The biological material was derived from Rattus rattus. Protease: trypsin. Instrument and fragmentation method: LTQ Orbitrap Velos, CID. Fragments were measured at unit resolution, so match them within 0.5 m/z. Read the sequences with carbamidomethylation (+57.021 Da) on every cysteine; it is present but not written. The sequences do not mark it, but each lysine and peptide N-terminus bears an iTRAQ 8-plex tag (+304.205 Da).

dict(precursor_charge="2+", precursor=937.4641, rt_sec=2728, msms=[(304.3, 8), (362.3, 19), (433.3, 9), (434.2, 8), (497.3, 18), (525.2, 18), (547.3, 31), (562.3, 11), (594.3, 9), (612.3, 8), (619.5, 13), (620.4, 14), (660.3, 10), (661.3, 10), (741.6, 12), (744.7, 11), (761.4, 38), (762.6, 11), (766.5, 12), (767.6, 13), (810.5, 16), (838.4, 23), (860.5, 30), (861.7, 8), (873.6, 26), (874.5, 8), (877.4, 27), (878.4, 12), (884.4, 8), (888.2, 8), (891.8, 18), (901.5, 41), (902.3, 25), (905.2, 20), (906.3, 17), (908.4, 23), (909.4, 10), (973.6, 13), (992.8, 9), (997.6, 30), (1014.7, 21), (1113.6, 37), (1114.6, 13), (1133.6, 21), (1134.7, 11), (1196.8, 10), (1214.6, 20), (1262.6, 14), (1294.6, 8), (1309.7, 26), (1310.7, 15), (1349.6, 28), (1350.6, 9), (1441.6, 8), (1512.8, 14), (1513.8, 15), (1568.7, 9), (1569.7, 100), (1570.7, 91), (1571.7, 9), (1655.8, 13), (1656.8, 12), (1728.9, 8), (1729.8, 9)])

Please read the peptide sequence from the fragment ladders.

The precursor's neutral mass is 1872.914 Da, given m/z 937.4641 and charge 2+.

y ladder, starting at 19.018 for water plus a proton, read from the C-terminus:
y2 304.3: +285.3 = a gap that could be E + R, or V + W
y3 433.3: +129.0 = E
y? 547.3: +114.0 = perhaps N, or G + G
y? 660.3: +113.0 = L/I
y? 761.4: +101.1 = T
y? 860.5: +99.1 = V
y? 973.6: +113.1 = L/I
y? 1133.6: +160.0 = C(+57.02)
y? 1262.6: +129.0 = E
y? 1349.6: +87.0 = S
y? 1512.8: +163.2 = Y
Spacing between the final y ion and MH+: 361.1 = G with the terminal +304.21

b-ion series, N-terminus onward, starting at 1.007 (a proton):
b1 362.3: +361.3 = G with the terminal +304.21
b2 525.2: +162.9 = Y
b3 612.3: +87.1 = S
b5 901.5: +289.2 = a gap that could be C(+57.02) + E
b6 1014.7: +113.2 = L/I
b7 1113.6: +98.9 = V
b8 1214.6: +101.0 = T

That gives GYSECLVTL[114.0 Da]E[285.3 Da]; these steps do not settle the rest. L is written for L/I.

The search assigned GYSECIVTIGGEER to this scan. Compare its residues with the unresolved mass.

114.0 = GG (calculated 114.043)
285.3 = ER (calculated 285.144)
Calculated mass 1872.919 Da; observed 1872.914 Da.

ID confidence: 0.99
Fragment ions: {"y2": 304.3, "b1": 362.3, "y3": 433.3, "a2": 497.3, "b2": 525.2, "y5": 547.3, "b3-H2O": 594.3, "b3": 612.3, "y6": 660.3, "y7": 761.4, "y7 isotope": 762.6, "y8": 860.5, "b5": 901.5, "b5 isotope": 902.3, "y9": 973.6, "b6": 1014.7, "b7": 1113.6, "b7 isotope": 1114.6, "y10": 1133.6, "y10 isotope": 1134.7, "b8": 1214.6, "y11": 1262.6, "b9-H2O": 1309.7, "b9-H2O isotope": 1310.7, "y12": 1349.6, "y12 isotope": 1350.6, "y13": 1512.8, "y13 isotope": 1513.8}